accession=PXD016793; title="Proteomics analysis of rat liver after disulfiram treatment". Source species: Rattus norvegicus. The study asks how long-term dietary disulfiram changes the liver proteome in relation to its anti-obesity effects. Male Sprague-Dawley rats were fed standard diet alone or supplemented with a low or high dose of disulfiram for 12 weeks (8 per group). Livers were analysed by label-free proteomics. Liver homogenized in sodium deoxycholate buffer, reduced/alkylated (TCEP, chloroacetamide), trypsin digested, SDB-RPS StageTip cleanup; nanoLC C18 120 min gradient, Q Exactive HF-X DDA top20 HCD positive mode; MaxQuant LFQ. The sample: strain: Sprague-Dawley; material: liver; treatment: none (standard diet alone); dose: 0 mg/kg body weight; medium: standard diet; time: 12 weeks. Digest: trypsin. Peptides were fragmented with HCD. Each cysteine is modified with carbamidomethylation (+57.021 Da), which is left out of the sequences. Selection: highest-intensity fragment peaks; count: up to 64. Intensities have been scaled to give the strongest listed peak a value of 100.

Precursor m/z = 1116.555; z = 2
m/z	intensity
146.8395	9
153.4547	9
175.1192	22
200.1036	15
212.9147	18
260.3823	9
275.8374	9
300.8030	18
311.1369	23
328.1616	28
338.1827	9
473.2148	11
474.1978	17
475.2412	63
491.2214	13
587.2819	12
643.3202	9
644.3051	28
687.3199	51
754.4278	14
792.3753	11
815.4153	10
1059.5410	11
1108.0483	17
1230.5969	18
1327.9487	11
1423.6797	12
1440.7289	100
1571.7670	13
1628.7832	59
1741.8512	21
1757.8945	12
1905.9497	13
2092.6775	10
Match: QAQYLGMPINGPFKPDHYR
Probability: 99%
Chemical formula: C102H150N28O27S; Calculated monoisotopic mass: 2231.0946 Da; Intensity explained: 81%; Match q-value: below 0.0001; Order not shown by the fragments: Q1-A2, P8-I9, N10-G11, P12-F13, P15-D16
Ions assigned: 175.1192 (y_1), 200.1036 (b_2), 311.1369 (b_3-NH3), 328.1616 (b_3), 338.1827 (y_2), 473.2148 (b_4-H2O), 474.1978 (b_4-NH3), 475.2412 (y_3), 491.2214 (b_4), 587.2819 (b_5-NH3), 643.3202 (b_6-H2O), 644.3051 (b_6-NH3), 687.3199 (y_5), 792.3753 (b_7), 815.4153 (y_6), 1059.5410 (y_8), 1108.0483 (precursor-NH3²⁺), 1230.5969 (y_10), 1440.7289 (y_12), 1571.7670 (y_13), 1628.7832 (y_14), 1741.8512 (y_15), 1757.8945 (b_16)